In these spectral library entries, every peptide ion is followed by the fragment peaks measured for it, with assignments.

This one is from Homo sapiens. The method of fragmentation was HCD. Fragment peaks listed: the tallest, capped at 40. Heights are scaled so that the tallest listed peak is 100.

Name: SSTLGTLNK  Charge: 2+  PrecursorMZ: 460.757
532.311:100.0 y5,645.395:49.4 y6,359.029:38.0,746.443:36.6 y7,258.109:35.4 b3-H2O,261.156:27.5 y2,187.145:25.0 TL-CO internal,147.077:23.4 a2,364.719:19.3 y7-H2O²⁺,429.092:17.6
175.072:17.0 b2,129.103:15.8 y1-H2O,475.288:14.2 y4,129.066:14.0,240.098:13.9,215.140:12.9 TL internal,514.299:11.0 y5-H2O,169.134:10.7,399.231:10.5,110.072:10.4
147.113:10.3 y1,197.129:9.9 TL-H2O internal,374.240:9.8 y3,254.150:9.0 TLG-H2O internal,226.119:7.3,244.130:7.1 y2-NH3,276.118:6.5 b3,323.202:6.5 y6²⁺,130.086:5.2 y1-NH3,422.206:5.0
371.194:4.8 b4-H2O,272.162:4.7 TLG internal,262.140:4.6,341.020:4.2,167.056:4.2,171.076:3.9,678.344:3.9,677.342:3.7,833.476:3.6 y8,251.151:3.6
Est. probability: 99%

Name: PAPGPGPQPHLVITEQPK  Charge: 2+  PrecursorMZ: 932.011
847.961:100.0 y16²⁺,244.165:26.6 y2,770.922:19.1 y14²⁺,1161.670:10.9 y10,839.453:8.6 y16-NH3²⁺,883.464:8.4,1451.763:8.1,1162.655:7.7,355.196:6.5 y3-NH3,799.937:6.4 y15²⁺ iso1
602.314:6.1 y5,354.212:6.0 y3-H2O,799.440:6.0 y15²⁺,715.396:5.8 y6,726.383:5.6,883.980:5.5,226.154:5.0 y2-H2O,534.266:4.8 PGPGPQ internal,509.990:4.6,169.096:4.3 b2
1386.767:4.2 y12,1082.093:4.1,372.221:4.1 y3,496.988:3.9,1619.853:3.9 b16,814.462:3.7 y7,1323.709:3.6,838.957:3.1 y16-H2O²⁺,1540.832:2.4 y14,185.164:2.3 LV-CO internal
323.170:2.3 b4,1093.617:2.2,380.190:2.1 PGPQ internal,1081.597:2.1,662.350:2.0,309.155:2.0 PGPG internal,1324.689:2.0,565.977:2.0,213.159:2.0 LV internal,923.495:2.0 precursor-NH3²⁺
Est. probability: 99%

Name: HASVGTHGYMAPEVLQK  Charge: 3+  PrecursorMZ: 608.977
110.072:100.0 Imm-H,977.447:66.8,209.105:59.8 b2,355.072:41.9,326.173:40.5 PEV internal,129.103:40.4 y1-H2O,227.104:40.0 PE internal,713.421:34.9 y6,258.146:33.3 y2-NH3,535.265:25.0 b6-H2O
147.114:24.3 y1,242.151:23.9 LQ internal,181.109:22.2 a2,784.465:20.4 y7,130.087:18.8 y1-NH3,388.259:18.1 y3,752.334:17.5,225.125:17.2,553.278:17.1 b6,374.181:16.8 b8²⁺
131.119:16.4,1112.502:16.1 b11,1135.586:14.8 y10,915.500:14.4 y8,275.174:14.2 y2,257.163:14.0 y2-H2O,240.136:13.9,226.121:13.0,487.326:12.5 y4,136.076:12.0 Imm-Y
702.301:11.6,472.187:11.3,221.086:10.7,239.152:9.9,585.276:9.9,199.109:9.8 PE-CO internal,567.319:9.6 PEVLQ internal,208.098:9.2,904.407:9.1,136.087:8.9
Est. probability: 99%

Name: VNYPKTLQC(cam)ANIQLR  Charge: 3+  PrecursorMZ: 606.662
214.118:100.0 b2,133.085:70.8,721.399:60.3 y12²⁺,643.387:44.9 y5,874.453:40.6 y7,226.154:30.9 PK internal,802.933:30.7 y13²⁺,136.075:29.2 Imm-Y,113.060:28.4,239.094:27.3
416.260:26.9 y3,714.425:26.3 y6,197.091:25.7 b2-NH3,177.112:24.8,129.102:24.6,1216.638:24.5 y10,529.343:20.2 y4,131.070:19.9,175.118:19.9 y1,225.042:19.3
169.097:18.4,1002.515:16.8 y8,589.329:15.2,672.875:14.5 y11²⁺,712.891:14.5 y12-NH3²⁺,186.123:14.5 a2,133.042:13.9 Imm-C(cam),1115.599:13.2 y9,299.060:12.2,288.201:11.8 y2
250.117:11.2,221.083:10.2,568.339:9.6 PKTLQ internal,859.946:8.8 y14²⁺,295.102:8.8,327.202:8.4 PKT internal,155.069:8.0,149.044:7.3,377.180:7.3 b3,492.753:7.0
Est. probability: 99%

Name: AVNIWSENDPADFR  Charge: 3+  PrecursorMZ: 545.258
322.187:100.0 y2,605.304:59.6 y5,285.156:34.4 b3,143.118:26.1 a2,303.156:21.0 y5²⁺,200.139:17.1 NI-CO internal,171.113:15.9 b2,508.252:15.0 y4,159.092:12.4 Imm-W,437.215:10.8 y3
370.245:8.7 a4,217.082:8.6 SE internal,175.119:8.2 y1,446.243:7.0,398.240:6.5 b4,228.134:6.5 NI internal,130.065:6.5,284.124:6.4 DPA internal,141.102:6.3 PA-CO internal,189.087:5.5 SE-CO internal
820.440:5.3,446.152:5.1 SEND internal,129.102:4.9,169.097:4.6 PA internal,120.081:4.5 Imm-F,305.160:4.4 y2-NH3,183.113:4.3,243.146:3.6,230.077:3.5 ND internal,414.213:3.3 NIW internal
584.319:3.2 b5,632.233:3.1,720.329:3.1 y6,214.119:2.9 VN internal,615.205:2.9,1050.451:2.8 y9,834.371:2.8 y7,257.092:2.8,199.071:2.6 SE-H2O internal,242.113:2.4
Est. probability: 99%